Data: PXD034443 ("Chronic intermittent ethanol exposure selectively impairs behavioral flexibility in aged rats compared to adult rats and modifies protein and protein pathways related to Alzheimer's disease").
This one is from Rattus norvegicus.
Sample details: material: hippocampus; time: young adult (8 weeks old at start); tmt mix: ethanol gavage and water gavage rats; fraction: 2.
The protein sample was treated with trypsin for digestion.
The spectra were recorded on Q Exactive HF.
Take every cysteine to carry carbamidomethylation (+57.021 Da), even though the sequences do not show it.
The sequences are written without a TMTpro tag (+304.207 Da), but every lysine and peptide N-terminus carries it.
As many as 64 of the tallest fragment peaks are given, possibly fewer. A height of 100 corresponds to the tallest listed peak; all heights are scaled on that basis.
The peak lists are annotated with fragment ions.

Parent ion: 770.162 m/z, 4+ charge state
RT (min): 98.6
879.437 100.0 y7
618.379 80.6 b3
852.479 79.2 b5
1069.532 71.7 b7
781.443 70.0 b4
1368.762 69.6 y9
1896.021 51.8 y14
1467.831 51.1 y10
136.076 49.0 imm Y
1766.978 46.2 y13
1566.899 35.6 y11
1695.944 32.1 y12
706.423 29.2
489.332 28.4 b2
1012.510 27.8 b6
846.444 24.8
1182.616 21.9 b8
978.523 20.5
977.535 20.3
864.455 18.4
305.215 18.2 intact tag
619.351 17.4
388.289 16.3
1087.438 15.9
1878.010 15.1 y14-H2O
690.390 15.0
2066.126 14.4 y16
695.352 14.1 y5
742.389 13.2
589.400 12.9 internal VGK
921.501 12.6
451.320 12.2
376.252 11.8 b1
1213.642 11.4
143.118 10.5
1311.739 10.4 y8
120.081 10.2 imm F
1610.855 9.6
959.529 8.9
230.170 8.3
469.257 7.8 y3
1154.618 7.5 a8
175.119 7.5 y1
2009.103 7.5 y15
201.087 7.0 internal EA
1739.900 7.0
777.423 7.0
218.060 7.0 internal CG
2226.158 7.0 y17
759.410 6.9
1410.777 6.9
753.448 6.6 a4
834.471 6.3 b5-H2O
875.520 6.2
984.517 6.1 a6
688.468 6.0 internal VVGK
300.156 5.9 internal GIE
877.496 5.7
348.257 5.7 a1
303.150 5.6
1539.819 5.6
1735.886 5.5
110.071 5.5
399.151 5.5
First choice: ALEYACGIEAEVVGKPSPEFFR
Probability correct: 0.99
Elemental formula: C128[13C]14H219N29[15N]4O40S | Calculated mass: 3076.6189 Da | Bond coverage: 18 of 21 | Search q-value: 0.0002